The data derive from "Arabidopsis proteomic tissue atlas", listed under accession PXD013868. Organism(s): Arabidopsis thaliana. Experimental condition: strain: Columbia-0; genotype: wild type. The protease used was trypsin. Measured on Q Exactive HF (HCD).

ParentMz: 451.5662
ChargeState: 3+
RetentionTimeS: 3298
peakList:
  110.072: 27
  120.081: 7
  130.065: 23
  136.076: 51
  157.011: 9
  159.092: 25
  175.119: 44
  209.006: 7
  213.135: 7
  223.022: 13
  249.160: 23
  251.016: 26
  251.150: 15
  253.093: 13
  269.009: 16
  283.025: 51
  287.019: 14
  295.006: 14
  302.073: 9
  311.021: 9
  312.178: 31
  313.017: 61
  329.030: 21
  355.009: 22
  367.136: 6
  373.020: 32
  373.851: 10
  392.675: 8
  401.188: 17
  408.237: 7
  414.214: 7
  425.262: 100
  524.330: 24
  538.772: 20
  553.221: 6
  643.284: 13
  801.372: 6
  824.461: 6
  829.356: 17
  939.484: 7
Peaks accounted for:
110.072 imm(H)
136.076 imm(Y)
159.092 imm(W)
175.119 y1
213.135 y3(2+)
249.160 a2
251.150 internal LH
253.093 internal HD
312.178 y2
367.136 internal HDN
408.237 y3-17
414.214 b3
425.262 y3
524.330 y4
538.772 y8(2+)
643.284 b5
801.372 a6
824.461 y6
829.356 b6
939.484 y7
Proposed sequence: YLHDNWVLHR
Confidence: high, 99%
Alternative assignments: none in contention
Molecular formula: C63H89N19O15
Precursor mass error: -1.3 ppm
Backbone bonds with an ion: 8 of 9
Measured neutral mass: 1351.677 Da